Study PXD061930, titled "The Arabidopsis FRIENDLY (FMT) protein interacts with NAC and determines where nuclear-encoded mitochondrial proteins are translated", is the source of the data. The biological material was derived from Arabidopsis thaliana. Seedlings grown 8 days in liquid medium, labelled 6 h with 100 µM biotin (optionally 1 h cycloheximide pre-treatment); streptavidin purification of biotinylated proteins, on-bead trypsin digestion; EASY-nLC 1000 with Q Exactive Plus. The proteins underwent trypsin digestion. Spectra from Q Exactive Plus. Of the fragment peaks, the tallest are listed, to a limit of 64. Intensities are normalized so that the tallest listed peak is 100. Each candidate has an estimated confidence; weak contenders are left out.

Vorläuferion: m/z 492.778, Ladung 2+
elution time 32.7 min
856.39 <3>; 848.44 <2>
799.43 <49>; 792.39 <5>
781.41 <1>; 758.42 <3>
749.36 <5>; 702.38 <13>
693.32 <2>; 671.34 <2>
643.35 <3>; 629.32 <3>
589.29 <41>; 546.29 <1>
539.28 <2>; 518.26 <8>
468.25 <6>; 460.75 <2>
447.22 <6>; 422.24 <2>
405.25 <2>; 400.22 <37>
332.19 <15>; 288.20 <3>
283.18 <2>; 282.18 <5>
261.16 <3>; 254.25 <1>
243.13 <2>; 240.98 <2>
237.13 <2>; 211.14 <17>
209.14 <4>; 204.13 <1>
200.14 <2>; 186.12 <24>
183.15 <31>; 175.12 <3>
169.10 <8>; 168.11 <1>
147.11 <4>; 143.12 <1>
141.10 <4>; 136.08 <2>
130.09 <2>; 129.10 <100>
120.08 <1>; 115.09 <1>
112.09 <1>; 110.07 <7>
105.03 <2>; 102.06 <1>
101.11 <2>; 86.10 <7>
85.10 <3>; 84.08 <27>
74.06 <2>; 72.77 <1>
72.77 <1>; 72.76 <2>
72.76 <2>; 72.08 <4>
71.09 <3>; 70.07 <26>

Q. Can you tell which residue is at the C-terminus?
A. K, lysine.

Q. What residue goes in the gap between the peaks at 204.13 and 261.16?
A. The spacing comes out at 57.03. That corresponds to glycine (G), residue mass 57.02.

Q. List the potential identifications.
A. GKPIAADAGGK
Est. probability: 0.99

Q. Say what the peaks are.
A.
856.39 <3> n/a; 848.44 <2> n/a
799.43 <49> y9; 792.39 <5> n/a
781.41 <1> n/a; 758.42 <3> n/a
749.36 <5> n/a; 702.38 <13> y8
693.32 <2> n/a; 671.34 <2> n/a
643.35 <3> n/a; 629.32 <3> n/a
589.29 <41> y7; 546.29 <1> n/a
539.28 <2> int PIAADA; 518.26 <8> y6
468.25 <6> int PIAAD; 460.75 <2> n/a
447.22 <6> y5; 422.24 <2> n/a
405.25 <2> n/a; 400.22 <37> y9^2
332.19 <15> y4; 288.20 <3> n/a
283.18 <2> b3; 282.18 <5> int PIA
261.16 <3> y3; 254.25 <1> n/a
243.13 <2> n/a; 240.98 <2> n/a
237.13 <2> n/a; 211.14 <17> int PI
209.14 <4> n/a; 204.13 <1> y2
200.14 <2> n/a; 186.12 <24> b2
183.15 <31> int PI-CO; 175.12 <3> n/a
169.10 <8> b2-NH3; 168.11 <1> b2-H2O
147.11 <4> y1; 143.12 <1> n/a
141.10 <4> n/a; 136.08 <2> n/a
130.09 <2> y1-NH3; 129.10 <100> y1-H2O
120.08 <1> n/a; 115.09 <1> n/a
112.09 <1> n/a; 110.07 <7> n/a
105.03 <2> n/a; 102.06 <1> n/a
101.11 <2> K immonium; 86.10 <7> L/I immonium
85.10 <3> n/a; 84.08 <27> K-NH3 immonium
74.06 <2> n/a; 72.77 <1> n/a
72.77 <1> n/a; 72.76 <2> n/a
72.76 <2> n/a; 72.08 <4> n/a
71.09 <3> n/a; 70.07 <26> P immonium

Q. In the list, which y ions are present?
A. y1, y2, y3, y4, y5, y6, y7, y8 and y9.

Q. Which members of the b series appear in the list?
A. b2 and b3.

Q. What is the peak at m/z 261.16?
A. Identity of m/z 261.16: y3 - the last 3 residues (GGK), charge 1+.